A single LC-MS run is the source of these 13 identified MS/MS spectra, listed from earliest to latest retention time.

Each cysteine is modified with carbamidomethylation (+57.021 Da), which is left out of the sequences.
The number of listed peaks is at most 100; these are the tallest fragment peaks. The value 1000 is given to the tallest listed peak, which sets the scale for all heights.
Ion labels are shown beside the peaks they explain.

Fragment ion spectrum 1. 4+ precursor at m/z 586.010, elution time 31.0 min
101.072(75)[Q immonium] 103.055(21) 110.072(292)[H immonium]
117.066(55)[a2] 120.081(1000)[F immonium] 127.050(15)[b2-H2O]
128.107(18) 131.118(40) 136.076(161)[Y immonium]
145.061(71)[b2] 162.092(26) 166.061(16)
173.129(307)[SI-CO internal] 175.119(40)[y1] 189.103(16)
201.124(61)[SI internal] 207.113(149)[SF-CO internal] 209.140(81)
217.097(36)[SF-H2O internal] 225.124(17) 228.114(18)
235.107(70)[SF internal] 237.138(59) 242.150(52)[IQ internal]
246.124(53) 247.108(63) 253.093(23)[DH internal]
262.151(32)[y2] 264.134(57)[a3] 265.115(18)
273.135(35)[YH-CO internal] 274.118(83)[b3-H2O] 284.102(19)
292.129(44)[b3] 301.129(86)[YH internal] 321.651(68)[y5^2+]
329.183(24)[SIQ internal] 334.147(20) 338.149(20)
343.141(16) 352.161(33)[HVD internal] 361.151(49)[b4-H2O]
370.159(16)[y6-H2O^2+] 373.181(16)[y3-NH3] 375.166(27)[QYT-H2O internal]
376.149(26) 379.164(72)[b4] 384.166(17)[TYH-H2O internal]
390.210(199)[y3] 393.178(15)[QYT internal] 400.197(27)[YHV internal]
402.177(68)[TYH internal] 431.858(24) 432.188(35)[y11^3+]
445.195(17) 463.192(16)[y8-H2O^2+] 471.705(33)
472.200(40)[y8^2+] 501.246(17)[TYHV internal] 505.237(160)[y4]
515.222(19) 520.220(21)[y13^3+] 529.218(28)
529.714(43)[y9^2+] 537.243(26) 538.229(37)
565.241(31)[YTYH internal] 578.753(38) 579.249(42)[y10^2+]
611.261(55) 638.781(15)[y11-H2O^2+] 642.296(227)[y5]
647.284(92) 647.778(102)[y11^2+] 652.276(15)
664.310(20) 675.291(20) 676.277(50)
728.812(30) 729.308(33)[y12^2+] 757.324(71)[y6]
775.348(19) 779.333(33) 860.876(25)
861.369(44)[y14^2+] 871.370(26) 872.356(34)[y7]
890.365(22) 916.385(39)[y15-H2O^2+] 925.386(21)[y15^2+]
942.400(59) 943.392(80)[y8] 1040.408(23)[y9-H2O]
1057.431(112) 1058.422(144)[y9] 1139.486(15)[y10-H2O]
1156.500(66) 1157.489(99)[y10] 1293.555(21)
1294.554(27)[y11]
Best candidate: GSFSIQYTYHVDAN[+0.9840]DHDQSR (0.90) / GSFSIQ[+0.9840]YTYHVDANDHDQSR (0.05)
The site of the modification is ambiguous.
Source protein: Semenogelin-1 (SEMG1, P04279); Precursor neutral mass: 2340.011 Da; Residues whose order the peaks leave open: G1-S2

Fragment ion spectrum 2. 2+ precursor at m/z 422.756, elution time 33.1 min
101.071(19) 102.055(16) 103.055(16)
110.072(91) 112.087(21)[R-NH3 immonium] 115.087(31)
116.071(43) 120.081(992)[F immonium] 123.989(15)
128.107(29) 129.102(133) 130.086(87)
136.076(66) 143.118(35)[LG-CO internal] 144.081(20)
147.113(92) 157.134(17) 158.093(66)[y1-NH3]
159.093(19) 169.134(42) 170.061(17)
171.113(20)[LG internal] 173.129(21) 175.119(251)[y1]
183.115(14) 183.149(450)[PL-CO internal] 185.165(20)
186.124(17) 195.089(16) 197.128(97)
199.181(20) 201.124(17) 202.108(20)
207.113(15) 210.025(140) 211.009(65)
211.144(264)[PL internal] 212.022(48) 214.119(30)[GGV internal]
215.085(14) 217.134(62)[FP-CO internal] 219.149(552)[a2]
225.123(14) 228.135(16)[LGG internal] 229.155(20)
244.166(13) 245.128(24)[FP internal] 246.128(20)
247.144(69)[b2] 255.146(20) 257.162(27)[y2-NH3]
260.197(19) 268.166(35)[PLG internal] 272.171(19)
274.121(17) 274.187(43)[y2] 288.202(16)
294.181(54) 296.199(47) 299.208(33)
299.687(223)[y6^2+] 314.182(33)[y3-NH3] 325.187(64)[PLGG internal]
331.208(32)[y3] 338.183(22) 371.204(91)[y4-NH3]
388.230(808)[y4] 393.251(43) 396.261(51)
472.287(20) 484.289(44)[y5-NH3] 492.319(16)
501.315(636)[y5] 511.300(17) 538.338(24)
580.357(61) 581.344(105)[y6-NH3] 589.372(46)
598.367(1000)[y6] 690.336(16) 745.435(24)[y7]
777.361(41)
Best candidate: VFPLGGVR (0.99)
Source protein: Doublecortin domain-containing protein 2C (DCDC2C, A8MYV0); Precursor neutral mass: 843.497 Da; Residues whose order the peaks leave open: none

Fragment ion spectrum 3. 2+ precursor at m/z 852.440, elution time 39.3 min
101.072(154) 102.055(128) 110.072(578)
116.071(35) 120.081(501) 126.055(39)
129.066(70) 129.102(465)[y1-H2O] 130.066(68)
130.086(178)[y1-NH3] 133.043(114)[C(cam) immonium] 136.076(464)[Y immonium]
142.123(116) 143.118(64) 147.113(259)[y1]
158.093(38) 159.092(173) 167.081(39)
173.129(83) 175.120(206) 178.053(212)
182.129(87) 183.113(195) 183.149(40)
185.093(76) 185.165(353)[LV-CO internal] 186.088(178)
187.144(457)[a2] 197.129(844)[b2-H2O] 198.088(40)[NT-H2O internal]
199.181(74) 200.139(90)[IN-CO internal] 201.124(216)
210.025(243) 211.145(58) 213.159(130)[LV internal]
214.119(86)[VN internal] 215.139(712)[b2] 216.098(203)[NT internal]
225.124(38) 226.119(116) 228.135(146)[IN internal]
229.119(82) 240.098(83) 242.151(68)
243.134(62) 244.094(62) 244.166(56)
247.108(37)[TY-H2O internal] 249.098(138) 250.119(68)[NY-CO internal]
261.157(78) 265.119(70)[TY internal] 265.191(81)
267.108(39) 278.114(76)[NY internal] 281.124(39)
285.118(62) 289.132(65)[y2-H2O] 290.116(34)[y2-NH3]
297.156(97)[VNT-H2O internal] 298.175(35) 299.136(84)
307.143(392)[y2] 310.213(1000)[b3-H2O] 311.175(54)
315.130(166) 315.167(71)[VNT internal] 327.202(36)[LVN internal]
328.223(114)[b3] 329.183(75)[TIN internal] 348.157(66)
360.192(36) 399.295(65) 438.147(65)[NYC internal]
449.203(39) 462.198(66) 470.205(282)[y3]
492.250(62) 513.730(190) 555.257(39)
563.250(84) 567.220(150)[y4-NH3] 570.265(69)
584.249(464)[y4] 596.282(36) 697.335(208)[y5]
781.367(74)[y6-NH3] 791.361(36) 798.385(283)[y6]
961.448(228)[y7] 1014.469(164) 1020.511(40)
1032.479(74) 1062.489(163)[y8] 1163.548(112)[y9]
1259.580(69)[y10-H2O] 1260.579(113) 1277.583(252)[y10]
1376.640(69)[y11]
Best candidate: ITLVNTTYTINYCK (0.99)
Source protein: Cilia- and flagella-associated protein 74 (CFAP74, Q9C0B2); Precursor neutral mass: 1702.865 Da; Residues whose order the peaks leave open: I1-T2

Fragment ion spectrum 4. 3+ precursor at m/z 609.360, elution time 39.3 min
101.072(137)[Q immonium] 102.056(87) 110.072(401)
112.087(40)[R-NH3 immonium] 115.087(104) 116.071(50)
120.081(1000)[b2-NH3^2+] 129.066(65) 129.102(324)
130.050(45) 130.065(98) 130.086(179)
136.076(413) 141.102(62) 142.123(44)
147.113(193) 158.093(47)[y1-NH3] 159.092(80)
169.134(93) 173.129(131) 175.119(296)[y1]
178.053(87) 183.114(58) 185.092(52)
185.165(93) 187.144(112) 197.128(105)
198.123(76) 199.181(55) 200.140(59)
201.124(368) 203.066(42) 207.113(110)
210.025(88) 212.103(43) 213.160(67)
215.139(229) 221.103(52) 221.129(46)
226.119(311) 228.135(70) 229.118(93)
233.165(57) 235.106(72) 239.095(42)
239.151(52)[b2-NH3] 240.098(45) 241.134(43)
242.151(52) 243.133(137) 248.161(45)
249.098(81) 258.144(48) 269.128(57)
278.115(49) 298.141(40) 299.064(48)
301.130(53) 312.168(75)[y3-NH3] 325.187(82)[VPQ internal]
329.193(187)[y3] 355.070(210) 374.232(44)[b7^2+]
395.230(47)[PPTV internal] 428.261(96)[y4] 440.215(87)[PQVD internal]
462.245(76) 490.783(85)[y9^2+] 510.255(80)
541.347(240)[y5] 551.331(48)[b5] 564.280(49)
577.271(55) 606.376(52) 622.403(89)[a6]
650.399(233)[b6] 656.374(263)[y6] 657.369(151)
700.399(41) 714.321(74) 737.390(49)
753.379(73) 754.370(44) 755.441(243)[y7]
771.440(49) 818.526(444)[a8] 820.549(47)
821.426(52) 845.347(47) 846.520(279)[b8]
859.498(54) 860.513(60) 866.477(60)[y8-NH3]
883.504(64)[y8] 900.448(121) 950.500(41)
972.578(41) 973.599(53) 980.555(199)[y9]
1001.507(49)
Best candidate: VRPPTVPVPQVDIVPGR (0.99)
Source protein: Uncharacterized protein C2orf81 (C2orf81, A6NN90); Precursor neutral mass: 1825.058 Da; Residues whose order the peaks leave open: V1-T5, P15-G16

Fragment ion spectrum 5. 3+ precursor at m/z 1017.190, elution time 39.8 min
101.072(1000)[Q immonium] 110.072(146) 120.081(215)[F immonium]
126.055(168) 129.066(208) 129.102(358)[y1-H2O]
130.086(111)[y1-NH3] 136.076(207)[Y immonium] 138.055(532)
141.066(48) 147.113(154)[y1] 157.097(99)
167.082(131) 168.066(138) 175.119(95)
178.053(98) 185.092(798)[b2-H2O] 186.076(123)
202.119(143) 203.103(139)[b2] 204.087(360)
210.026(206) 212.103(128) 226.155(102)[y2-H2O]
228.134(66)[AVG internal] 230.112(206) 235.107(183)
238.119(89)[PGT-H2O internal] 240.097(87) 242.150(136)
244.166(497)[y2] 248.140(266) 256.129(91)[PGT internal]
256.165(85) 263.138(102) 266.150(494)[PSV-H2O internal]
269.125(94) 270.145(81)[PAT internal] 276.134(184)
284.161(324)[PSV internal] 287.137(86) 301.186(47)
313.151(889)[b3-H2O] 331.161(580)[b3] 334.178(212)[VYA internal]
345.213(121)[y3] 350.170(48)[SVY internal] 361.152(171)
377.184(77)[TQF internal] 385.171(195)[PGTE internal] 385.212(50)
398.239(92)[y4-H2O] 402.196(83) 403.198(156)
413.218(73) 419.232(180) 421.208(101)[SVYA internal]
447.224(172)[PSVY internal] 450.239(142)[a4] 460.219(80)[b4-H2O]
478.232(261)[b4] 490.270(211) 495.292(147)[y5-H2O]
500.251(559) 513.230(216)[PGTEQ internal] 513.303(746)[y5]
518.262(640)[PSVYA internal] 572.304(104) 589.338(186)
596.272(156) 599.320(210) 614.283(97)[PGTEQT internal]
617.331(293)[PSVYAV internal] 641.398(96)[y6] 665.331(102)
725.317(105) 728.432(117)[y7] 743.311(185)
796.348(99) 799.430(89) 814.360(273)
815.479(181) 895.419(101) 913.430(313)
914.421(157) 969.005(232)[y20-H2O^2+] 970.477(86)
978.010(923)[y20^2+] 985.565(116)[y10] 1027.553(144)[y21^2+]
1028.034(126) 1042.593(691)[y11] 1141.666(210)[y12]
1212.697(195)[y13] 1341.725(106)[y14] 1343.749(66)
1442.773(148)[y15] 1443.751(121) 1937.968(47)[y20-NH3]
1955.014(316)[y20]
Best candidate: TTQFPSVYAVPGTEQTEAVGGLSSKPATPK at M+1 (0.90)
Source protein: Calcium-binding tyrosine phosphorylation-regulated protein (CABYR, O75952); Precursor neutral mass: 3048.548 Da (M+1 peak); Residues whose order the peaks leave open: P5-A9, P11-Q15, G21-S23, P26-A27

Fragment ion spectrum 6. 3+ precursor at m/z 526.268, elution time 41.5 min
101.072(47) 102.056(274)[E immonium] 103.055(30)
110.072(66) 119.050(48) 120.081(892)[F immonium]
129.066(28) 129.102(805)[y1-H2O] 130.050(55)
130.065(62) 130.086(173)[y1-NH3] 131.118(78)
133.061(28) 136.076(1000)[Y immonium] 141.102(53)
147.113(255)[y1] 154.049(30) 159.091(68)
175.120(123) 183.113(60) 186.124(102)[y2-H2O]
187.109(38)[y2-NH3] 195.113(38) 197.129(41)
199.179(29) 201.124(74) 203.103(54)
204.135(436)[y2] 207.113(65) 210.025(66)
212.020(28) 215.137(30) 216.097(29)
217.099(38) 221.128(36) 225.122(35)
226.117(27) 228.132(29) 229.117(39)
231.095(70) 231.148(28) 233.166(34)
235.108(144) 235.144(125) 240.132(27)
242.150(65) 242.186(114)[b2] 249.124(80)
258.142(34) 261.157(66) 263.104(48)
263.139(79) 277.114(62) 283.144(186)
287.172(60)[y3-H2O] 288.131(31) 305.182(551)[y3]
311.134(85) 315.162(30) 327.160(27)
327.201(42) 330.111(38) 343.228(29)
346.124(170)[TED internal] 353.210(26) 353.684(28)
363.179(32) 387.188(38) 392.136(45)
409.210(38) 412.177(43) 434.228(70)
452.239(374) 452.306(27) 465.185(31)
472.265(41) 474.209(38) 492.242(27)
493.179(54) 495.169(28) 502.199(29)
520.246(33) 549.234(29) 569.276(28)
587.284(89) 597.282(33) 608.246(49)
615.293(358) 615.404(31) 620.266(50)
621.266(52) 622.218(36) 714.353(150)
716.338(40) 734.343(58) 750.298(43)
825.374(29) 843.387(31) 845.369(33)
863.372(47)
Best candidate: LKTEDFEVYFTGK (0.90)
Source protein: Cilia- and flagella-associated protein 299 (CFAP299, Q6V702); Precursor neutral mass: 1575.782 Da; Residues whose order the peaks leave open: L1-K2, T3-F10

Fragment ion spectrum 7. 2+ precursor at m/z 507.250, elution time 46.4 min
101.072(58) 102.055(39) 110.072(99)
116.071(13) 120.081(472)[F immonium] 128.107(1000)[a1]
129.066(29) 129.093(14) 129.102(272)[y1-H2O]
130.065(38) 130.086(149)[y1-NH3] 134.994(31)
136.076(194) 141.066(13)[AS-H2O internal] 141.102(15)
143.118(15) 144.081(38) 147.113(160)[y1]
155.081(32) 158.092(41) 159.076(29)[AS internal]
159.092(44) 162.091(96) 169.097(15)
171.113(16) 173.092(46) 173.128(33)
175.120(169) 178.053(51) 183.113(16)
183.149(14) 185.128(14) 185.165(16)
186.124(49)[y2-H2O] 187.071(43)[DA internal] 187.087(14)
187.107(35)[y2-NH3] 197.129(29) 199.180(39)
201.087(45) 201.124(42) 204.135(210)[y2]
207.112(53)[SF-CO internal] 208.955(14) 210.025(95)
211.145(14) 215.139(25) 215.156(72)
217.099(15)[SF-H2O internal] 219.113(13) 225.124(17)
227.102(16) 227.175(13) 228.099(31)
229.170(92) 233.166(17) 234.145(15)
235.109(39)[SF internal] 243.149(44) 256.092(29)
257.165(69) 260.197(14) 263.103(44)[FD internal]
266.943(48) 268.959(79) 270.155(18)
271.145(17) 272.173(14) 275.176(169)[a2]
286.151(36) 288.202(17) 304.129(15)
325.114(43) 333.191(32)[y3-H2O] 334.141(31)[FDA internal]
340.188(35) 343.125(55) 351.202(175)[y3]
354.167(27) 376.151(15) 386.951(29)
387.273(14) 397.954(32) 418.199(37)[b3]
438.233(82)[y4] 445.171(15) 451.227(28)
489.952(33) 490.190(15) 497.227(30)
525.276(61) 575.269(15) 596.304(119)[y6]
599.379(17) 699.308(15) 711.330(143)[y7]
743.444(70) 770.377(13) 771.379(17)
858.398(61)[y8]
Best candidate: [+42.0106]-LFDASSFGK (0.99)
Source protein: ADP/ATP translocase 4 (SLC25A31, Q9H0C2); Precursor neutral mass: 1012.485 Da; Residues whose order the peaks leave open: A4-S5

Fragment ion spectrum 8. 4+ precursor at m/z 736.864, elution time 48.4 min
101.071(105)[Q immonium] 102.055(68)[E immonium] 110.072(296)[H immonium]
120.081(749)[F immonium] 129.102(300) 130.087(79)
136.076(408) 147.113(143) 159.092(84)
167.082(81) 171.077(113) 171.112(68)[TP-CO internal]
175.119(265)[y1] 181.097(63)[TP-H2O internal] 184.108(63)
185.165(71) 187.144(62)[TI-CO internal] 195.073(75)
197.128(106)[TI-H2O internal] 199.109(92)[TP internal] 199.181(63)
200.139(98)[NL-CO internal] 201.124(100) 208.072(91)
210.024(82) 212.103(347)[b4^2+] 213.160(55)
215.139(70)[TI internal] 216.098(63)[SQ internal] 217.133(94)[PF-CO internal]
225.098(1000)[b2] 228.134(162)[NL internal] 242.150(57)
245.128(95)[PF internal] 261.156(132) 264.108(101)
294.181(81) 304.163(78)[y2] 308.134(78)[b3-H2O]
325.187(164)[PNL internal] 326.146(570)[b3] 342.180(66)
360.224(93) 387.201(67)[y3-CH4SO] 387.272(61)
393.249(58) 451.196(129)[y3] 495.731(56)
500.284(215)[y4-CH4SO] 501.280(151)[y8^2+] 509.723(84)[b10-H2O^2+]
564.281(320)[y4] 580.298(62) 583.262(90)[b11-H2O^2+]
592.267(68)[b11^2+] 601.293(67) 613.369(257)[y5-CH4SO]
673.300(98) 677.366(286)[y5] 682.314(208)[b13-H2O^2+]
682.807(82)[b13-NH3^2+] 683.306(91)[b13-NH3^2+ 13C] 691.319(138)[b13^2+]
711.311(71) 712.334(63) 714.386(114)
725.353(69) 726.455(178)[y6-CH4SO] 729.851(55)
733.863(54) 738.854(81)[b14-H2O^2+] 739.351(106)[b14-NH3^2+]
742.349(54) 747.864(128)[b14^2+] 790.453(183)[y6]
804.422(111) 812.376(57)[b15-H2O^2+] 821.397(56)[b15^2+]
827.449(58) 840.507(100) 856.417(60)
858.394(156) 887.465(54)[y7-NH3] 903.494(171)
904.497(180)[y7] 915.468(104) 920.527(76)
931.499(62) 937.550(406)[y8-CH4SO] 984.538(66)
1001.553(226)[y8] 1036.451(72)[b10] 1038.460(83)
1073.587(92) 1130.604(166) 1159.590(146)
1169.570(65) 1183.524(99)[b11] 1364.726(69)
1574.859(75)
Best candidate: SHTPFSQGGHFPTIFSTNPNLLLM[+15.9949]ER (0.99)
Source protein: Ciliary microtubule inner protein 2C (CIMIP2C, A6NJV1); Precursor neutral mass: 2943.427 Da; Residues whose order the peaks leave open: S1-H2, F5-H10, P12-T13, S16-N18

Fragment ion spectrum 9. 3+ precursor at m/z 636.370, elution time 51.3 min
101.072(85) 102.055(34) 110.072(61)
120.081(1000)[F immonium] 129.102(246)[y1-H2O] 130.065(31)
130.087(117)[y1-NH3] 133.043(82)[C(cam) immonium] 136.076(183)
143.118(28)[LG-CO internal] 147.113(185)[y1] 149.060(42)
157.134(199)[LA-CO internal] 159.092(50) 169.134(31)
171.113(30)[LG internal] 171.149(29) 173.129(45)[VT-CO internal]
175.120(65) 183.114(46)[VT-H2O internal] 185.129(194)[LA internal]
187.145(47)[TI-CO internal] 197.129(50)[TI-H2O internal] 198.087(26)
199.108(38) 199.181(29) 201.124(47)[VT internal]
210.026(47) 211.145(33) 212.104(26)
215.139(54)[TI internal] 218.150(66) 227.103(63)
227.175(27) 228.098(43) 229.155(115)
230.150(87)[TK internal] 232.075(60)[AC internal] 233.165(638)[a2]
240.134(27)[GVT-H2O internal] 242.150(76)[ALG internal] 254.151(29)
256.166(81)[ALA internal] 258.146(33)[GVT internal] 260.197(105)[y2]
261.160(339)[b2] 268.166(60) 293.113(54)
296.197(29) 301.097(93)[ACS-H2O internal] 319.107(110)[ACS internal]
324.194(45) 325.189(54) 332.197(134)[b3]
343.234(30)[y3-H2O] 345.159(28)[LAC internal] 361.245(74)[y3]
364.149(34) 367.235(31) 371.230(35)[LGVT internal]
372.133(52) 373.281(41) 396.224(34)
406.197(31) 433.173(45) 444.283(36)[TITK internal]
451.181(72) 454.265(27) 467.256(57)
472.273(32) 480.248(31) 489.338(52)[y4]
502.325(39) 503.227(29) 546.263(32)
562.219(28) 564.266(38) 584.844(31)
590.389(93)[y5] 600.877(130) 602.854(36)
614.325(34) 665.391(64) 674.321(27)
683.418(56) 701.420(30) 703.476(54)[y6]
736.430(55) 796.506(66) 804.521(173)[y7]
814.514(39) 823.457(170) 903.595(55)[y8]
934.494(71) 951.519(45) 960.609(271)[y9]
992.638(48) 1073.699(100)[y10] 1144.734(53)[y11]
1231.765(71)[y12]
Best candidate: FLALACSALGVTITKTLK (0.99)
Precursor neutral mass: 1906.088 Da; Residues whose order the peaks leave open: F1-L2, L4-C6

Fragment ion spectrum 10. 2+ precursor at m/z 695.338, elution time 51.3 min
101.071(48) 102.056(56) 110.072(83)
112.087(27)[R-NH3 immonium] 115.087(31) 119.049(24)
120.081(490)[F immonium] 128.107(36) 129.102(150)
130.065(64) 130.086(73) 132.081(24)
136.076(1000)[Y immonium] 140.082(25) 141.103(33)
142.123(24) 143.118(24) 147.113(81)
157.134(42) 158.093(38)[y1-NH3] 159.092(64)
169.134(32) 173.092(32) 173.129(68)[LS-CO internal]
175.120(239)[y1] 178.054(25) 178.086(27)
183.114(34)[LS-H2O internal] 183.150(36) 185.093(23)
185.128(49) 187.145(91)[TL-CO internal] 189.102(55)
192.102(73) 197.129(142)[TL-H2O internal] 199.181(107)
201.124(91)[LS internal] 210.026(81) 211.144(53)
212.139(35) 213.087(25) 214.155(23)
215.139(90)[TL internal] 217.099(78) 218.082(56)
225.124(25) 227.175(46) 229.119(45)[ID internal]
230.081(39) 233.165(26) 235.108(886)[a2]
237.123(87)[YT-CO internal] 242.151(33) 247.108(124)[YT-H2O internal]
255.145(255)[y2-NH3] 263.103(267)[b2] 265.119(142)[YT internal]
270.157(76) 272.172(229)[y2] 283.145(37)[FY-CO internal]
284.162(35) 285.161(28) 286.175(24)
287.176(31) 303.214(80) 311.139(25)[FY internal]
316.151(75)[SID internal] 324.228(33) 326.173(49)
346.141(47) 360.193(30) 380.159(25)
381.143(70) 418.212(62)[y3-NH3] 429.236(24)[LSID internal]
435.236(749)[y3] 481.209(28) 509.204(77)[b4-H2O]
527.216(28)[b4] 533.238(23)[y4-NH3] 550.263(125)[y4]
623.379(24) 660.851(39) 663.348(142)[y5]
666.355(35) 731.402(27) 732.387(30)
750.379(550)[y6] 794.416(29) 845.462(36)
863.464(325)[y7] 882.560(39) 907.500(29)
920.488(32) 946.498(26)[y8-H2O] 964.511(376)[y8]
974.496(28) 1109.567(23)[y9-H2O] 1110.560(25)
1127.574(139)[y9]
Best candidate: N[+0.9840]FYTLSIDYPR (0.99)
Source protein: Probable inactive ribonuclease-like protein 13 (RNASE13, Q5GAN3); Precursor neutral mass: 1388.661 Da; Residues whose order the peaks leave open: N1-F2

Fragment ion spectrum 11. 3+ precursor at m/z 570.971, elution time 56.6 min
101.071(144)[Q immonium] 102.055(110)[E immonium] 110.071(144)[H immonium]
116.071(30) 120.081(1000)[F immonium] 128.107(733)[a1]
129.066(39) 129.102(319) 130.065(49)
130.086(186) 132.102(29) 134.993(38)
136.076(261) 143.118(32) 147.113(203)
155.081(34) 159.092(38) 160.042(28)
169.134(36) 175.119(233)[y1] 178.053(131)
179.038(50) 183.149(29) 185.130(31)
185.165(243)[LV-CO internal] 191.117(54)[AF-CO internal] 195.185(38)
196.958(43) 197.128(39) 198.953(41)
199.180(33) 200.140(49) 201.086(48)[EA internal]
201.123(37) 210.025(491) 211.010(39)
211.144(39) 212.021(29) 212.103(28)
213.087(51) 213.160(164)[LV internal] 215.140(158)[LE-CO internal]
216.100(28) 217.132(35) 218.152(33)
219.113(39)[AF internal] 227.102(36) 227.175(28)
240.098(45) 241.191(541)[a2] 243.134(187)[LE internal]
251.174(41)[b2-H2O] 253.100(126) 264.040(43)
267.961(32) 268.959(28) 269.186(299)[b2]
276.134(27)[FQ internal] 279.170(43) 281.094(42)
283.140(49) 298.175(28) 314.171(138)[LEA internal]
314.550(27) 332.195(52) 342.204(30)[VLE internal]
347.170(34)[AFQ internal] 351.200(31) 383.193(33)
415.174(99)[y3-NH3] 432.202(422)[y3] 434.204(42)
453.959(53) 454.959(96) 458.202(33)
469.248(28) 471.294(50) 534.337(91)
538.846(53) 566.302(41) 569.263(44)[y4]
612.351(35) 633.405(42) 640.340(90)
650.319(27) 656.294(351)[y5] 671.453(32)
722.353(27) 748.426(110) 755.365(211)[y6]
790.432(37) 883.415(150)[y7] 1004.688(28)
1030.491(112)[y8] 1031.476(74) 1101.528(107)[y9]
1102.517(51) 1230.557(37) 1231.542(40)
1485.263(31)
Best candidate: [+42.0106]-LLVLEAFQVSHPCR (0.99)
Source protein: Maleylacetoacetate isomerase (GSTZ1, O43708); Precursor neutral mass: 1709.891 Da; Residues whose order the peaks leave open: L1-L2, V3-E5, P12-C13

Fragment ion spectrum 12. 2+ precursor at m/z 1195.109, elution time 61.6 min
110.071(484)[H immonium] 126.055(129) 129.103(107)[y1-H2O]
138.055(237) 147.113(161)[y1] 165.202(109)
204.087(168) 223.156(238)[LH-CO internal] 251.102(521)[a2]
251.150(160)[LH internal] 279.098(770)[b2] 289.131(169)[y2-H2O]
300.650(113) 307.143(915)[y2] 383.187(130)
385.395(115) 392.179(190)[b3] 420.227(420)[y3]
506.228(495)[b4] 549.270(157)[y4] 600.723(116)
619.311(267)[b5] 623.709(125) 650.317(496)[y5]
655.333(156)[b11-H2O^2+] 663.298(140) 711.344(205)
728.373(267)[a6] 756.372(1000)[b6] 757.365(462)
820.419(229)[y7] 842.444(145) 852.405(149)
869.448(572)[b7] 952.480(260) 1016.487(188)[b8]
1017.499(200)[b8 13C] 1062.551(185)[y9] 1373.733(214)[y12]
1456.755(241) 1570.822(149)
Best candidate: DYLNLHIM[+15.9949]PTLLEGLTELCK (0.99)
Source protein: Nucleoside diphosphate kinase homolog 5 (NME5, P56597); Precursor neutral mass: 2388.203 Da; Residues whose order the peaks leave open: D1-Y2, P9-L11, L12-E13, G14-L15

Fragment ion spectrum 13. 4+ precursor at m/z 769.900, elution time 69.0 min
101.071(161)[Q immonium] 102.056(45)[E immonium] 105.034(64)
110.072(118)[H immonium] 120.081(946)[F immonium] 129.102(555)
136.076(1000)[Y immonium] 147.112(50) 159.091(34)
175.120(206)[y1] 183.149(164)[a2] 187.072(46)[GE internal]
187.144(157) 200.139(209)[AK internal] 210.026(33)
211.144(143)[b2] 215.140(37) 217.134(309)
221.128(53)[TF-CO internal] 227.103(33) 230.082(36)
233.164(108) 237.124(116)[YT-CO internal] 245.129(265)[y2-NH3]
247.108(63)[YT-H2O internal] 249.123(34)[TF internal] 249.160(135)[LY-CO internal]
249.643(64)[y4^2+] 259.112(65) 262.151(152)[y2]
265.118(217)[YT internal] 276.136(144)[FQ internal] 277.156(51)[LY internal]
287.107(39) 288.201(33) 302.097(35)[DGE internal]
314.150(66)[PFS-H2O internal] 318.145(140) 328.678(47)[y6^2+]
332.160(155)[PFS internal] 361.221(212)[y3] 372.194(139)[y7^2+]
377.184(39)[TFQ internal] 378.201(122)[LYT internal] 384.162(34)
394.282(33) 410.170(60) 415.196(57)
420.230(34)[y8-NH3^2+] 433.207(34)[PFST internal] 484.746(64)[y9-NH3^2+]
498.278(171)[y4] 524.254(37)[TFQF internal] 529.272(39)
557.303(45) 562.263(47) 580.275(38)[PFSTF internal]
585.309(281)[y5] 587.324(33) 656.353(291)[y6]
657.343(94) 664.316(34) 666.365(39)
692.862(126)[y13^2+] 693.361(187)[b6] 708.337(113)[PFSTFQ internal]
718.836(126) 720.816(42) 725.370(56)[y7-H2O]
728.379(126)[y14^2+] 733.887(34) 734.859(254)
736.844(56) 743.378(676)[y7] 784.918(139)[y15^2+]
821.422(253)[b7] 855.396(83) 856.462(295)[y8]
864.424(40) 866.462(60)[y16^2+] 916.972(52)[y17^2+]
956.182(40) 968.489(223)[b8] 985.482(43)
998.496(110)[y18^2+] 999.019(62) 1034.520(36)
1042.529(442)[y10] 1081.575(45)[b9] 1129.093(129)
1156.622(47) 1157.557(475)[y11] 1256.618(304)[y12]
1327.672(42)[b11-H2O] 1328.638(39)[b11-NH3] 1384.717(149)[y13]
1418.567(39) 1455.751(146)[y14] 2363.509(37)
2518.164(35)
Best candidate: IPFSTFQFLYTYIAKVDGEISASHVSR (0.99)
Source protein: Ropporin-1A (ROPN1, Q9HAT0); Precursor neutral mass: 3075.571 Da; Residues whose order the peaks leave open: I1-P2, F3-F6, G18-E19

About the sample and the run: Sample origin: Homo sapiens. Conditions of this sample: material: ejaculated spermatozoa. The sample was digested using trypsin. Tandem mass spectra were obtained by HCD.